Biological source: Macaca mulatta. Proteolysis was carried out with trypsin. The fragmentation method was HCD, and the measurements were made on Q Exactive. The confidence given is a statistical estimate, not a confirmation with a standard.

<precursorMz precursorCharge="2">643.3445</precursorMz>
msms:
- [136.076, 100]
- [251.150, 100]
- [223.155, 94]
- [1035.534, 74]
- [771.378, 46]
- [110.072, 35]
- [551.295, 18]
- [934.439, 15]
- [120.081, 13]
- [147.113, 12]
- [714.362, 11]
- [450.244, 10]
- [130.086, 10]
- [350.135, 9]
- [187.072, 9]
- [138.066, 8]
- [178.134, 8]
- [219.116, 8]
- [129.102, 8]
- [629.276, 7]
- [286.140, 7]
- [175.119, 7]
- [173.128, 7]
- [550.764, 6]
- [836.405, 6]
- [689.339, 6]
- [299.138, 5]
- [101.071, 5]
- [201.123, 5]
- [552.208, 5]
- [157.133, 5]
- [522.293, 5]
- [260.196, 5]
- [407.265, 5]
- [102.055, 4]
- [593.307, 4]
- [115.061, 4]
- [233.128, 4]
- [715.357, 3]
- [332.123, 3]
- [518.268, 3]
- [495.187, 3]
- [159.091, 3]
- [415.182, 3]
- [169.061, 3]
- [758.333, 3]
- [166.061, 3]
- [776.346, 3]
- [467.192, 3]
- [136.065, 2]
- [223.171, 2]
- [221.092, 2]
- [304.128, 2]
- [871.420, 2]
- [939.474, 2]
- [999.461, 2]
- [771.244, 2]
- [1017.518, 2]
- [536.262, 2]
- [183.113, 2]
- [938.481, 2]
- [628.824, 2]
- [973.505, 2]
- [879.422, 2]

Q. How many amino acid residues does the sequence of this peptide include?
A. Residue count: 11.

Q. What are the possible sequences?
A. HLPSETVDFLK
Estimated probability: 99%
Runners-up: none in contention

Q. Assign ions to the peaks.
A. 147.113 (y1+); 260.196 (y2+); 407.265 (y3+); 522.293 (y4+); 938.481 (y8+); 1035.534 (y9+); 518.268 (y9++); 251.150 (b2+); 879.422 (b8+); 129.102 (y1-H2O+); 130.086 (y1-NH3+); 1017.518 (y9-H2O+); 223.155 (a2+); 173.128 (internal TV-CO); 183.113 (internal TV-H2O); 201.123 (internal TV); 415.182 (internal PSET); 629.276 (internal PSETVD); 102.055 (Imm-E); 110.072 (Imm-H); 120.081 (Imm-F)

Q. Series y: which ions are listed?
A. y1, y2, y3, y4, y8 and y9.

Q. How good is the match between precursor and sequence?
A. The deviation from the calculated m/z of 643.3430 is +2.4 ppm.

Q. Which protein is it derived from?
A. Apolipoprotein D (APOD, F7FST1), residues 154 to 164.